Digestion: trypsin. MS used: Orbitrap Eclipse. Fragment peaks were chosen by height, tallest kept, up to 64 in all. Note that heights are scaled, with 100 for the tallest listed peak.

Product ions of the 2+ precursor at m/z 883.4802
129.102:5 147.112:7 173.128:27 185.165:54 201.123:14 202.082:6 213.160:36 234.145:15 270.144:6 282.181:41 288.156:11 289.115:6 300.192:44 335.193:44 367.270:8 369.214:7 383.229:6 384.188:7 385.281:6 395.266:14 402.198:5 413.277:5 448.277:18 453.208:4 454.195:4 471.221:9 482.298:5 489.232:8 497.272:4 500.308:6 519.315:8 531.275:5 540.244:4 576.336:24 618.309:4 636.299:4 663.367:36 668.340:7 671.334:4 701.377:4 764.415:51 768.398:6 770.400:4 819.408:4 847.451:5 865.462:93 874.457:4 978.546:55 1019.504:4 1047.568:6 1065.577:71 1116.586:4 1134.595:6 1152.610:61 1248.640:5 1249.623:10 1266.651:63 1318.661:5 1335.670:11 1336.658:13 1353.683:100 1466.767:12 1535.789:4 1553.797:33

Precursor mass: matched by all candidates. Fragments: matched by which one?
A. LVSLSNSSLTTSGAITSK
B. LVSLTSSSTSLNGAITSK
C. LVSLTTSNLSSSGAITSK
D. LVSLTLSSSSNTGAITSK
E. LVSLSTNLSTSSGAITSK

Answer A: LVSLSNSSLTTSGAITSK.

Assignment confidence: 99%
Ion assignments: 147.112 (y(1) +K), 234.145 (y(2) +S), 335.193 (y(3) +T), 448.277 (y(4) +I), 519.315 (y(5) +A), 576.336 (y(6) +G), 663.367 (y(7) +S), 764.415 (y(8) +T), 865.462 (y(9) +T), 978.546 (y(10) +L), 1065.577 (y(11) +S), 1152.610 (y(12) +S), 1266.651 (y(13) +N), 1353.683 (y(14) +S), 1466.767 (y(15) +L), 1553.797 (y(16) +S), 213.160 (b(2) +LV), 300.192 (b(3) +S), 413.277 (b(4) +L), 500.308 (b(5) +S), 701.377 (b(7) +NS), 129.102 (y(1)-H2O), 847.451 (y(9)-H2O), 1047.568 (y(11)-H2O), 1134.595 (y(12)-H2O), 1248.640 (y(13)-H2O), 1249.623 (y(13)-NH3), 1335.670 (y(14)-H2O), 1336.658 (y(14)-NH3), 668.340 (y(14)-H2O++), 1535.789 (y(16)-H2O), 768.398 (y(16)-H2O++), 282.181 (b(3)-H2O), 395.266 (b(4)-H2O), 482.298 (b(5)-H2O), 770.400 (b(8)-H2O), 185.165 (a(2)), 385.281 (a(4)), 173.128 (int SL-CO), 201.123 (int SL), 202.082 (int SN), 270.144 (int SLS-H2O), 288.156 (int SLS), 289.115 (int SNS), 402.198 (int SLSN)